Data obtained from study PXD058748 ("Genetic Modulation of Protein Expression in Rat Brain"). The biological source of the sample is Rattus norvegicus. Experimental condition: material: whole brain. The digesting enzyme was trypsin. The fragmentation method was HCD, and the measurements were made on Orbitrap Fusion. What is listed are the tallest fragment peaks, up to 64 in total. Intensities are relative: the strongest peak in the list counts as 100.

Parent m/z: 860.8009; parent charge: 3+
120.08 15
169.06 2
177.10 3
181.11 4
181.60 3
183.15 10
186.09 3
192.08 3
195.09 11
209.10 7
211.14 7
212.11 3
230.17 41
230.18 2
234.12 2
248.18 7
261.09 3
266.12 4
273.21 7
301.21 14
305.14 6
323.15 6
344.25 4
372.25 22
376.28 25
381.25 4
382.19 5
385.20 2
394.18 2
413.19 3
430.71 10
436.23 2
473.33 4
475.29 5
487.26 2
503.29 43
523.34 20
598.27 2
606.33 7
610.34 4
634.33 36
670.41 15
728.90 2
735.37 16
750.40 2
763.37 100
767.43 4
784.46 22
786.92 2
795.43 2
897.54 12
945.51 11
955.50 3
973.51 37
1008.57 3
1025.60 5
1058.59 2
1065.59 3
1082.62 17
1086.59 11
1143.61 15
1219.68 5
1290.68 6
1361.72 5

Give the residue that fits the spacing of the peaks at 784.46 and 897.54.
The gap amounts to 113.08; the matching residue is leucine or isoleucine (L/I) at residue mass 113.08.

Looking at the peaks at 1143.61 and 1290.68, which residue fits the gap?
The two peaks differ by 147.07; this matches phenylalanine (F), residue mass 147.07.

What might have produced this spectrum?
[TMT6plex]-AAMMEPLIGFAHGQINFFK[TMT6plex]
Confidence: near certain

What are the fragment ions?
376.28 [y1], 523.34 [y2], 670.41 [y3], 784.46 [y4], 897.54 [y5], 1025.60 [y6], 1082.62 [y7], 1219.68 [y8], 610.34 [y8++], 301.21 [b1], 372.25 [b2], 503.29 [b3], 634.33 [b4], 763.37 [b5], 973.51 [b7], 1086.59 [b8], 1143.61 [b9], 1290.68 [b10], 1361.72 [b11], 767.43 [y4-NH3], 1008.57 [y6-NH3], 1065.59 [y7-NH3], 955.50 [b7-H2O], 273.21 [a1], 344.25 [a2], 475.29 [a3], 606.33 [a4], 735.37 [a5], 945.51 [a7], 1058.59 [a8], 181.11 [int(AH-CO)], 183.15 [int(PL-CO)], 186.09 [int(GQ)], 195.09 [int(HG)], 209.10 [int(AH)], 211.14 [int(PL)], 261.09 [int(ME)], 266.12 [int(AHG)], 323.15 [int(HGQ)], 381.25 [int(PLIG)], 394.18 [int(AHGQ)], 413.19 [int(GFAH)], 436.23 [int(HGQI)], 120.08 [immonium F], 230.17 [cleaved tag]

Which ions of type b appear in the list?
b1, b2, b3, b4, b5, b7, b8, b9, b10 and b11.